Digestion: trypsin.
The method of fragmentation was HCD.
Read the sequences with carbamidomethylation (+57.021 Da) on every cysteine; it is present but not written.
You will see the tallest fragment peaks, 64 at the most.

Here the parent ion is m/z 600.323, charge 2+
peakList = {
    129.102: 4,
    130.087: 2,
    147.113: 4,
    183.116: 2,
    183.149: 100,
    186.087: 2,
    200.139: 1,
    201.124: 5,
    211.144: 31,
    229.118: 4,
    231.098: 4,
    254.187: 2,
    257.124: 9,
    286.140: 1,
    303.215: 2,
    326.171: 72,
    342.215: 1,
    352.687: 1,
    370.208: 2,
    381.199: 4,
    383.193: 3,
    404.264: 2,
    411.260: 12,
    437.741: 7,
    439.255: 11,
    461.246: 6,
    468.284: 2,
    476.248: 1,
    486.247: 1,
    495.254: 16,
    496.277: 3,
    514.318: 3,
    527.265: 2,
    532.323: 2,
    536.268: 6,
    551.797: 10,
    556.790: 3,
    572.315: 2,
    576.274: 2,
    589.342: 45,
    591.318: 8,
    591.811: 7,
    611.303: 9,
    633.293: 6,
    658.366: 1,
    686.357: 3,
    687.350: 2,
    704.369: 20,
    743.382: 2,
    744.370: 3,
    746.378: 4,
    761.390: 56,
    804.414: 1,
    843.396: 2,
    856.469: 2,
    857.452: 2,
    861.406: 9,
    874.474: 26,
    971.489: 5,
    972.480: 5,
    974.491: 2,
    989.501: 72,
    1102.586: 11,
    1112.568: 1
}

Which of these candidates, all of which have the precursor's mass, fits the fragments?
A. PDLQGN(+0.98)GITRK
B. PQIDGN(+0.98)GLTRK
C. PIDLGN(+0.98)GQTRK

Final answer: C, PIDLGN(+0.98)GQTRK. How many b and y ions match? 9 for A, 6 for B and 21 for C.

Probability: 99%
Assignments: {"y(1) +K": 147.113, "y(2) +R": 303.215, "y(3) +T": 404.264, "y(4) +Q": 532.323, "y(5) +G": 589.342, "y(6) +N(+0.98)": 704.369, "y(6)^2": 352.687, "y(7) +G": 761.390, "y(7)^2": 381.199, "y(8) +L": 874.474, "y(8)^2": 437.741, "y(9) +D": 989.501, "y(9)^2": 495.254, "y(10) +I": 1102.586, "y(10)^2": 551.797, "b(2) +PI": 211.144, "b(3) +D": 326.171, "b(4) +L": 439.255, "b(5) +G": 496.277, "b(6) +N(+0.98)": 611.303, "b(10)^2": 527.265, "y(1)-H2O": 129.102, "y(1)-NH3": 130.087, "y(5)-NH3": 572.315, "y(6)-H2O": 686.357, "y(7)-H2O": 743.382, "y(7)-NH3": 744.370, "y(8)-H2O": 856.469, "y(8)-NH3": 857.452, "y(9)-H2O": 971.489, "y(9)-NH3": 972.480, "y(9)-H2O^2": 486.247, "a(2)": 183.149, "a(4)": 411.260, "a(5)": 468.284, "p-H2O^2": 591.318, "p-NH3^2": 591.811, "int GQ": 186.087, "int ID-CO": 201.124, "int ID": 229.118, "int DLG": 286.140}